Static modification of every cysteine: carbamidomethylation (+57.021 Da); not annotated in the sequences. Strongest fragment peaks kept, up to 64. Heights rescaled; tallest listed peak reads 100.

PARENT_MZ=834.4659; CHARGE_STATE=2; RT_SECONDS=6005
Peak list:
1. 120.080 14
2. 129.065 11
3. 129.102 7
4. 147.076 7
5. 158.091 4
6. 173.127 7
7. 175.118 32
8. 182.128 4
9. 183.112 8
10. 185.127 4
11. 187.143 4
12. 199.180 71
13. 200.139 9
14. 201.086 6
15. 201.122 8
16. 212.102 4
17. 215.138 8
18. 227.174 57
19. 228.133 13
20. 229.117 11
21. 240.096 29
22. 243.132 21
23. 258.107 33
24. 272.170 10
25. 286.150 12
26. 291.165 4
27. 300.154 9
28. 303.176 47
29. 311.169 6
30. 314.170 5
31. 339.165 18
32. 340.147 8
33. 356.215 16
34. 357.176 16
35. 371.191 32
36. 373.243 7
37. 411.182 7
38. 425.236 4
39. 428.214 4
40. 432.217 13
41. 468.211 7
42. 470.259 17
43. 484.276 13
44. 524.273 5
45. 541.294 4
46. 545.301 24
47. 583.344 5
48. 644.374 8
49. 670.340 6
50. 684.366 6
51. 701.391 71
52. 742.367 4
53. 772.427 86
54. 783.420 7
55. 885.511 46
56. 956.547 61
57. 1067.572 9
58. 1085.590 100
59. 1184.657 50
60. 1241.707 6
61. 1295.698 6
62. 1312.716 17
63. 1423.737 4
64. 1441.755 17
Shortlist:
- ILEQVEALAGVLEQR: high, 99%
Theoretical neutral mass: 1666.9254 Da
Precursor error: -4.9 ppm
Bonds covered: 13 of 14
Source protein: Adenosylcobinamide kinase (cobP, A0A0K2GAN4)
Organism: Nitrospira moscoviensis
Assignments:
129.065 → internal-AG
158.091 → y1-NH3+
175.118 → y1+
185.127 → internal-AL
199.180 → a2+
200.139 → internal-QV-CO
201.086 → internal-EA
201.122 → internal-VE-CO
215.138 → internal-LE-CO
227.174 → b2+
228.133 → internal-QV
229.117 → internal-VE
240.096 → internal-EQ-H2O
243.132 → internal-LE
258.107 → internal-EQ
286.150 → y2-NH3+
300.154 → internal-VEA
303.176 → y2+
314.170 → internal-EAL
339.165 → internal-EQV-H2O
356.215 → b3+
357.176 → internal-EQV
371.191 → internal-LEQ
428.214 → internal-QVEA
432.217 → y3+
470.259 → y9-NH3++
484.276 → b4+
545.301 → y4+
583.344 → b5+
644.374 → y5+
684.366 → y6-NH3+
701.391 → y6+
772.427 → y7+
783.420 → b7+
885.511 → y8+
956.547 → y9+
1067.572 → y10-H2O+
1085.590 → y10+
1184.657 → y11+
1295.698 → y12-NH3+
1312.716 → y12+
1423.737 → y13-H2O+
1441.755 → y13+

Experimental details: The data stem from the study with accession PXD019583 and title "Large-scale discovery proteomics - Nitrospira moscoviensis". The specimen is from Nitrospira moscoviensis. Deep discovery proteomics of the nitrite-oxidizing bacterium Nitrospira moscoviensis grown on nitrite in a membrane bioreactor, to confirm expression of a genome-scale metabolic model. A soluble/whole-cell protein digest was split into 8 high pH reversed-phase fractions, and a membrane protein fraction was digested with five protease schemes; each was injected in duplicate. Experimental condition: run type: fraction series; strain: M-1; genome: NZ_CP011801.1; material: cells; medium: NOB mineral salts medium with nitrite; setting: membrane bioreactor, steady state; extract: soluble protein fraction, high pH reversed-phase fractionated; fraction: high pH fraction 8. Proteolytic enzyme: trypsin. Instrument | Q Exactive.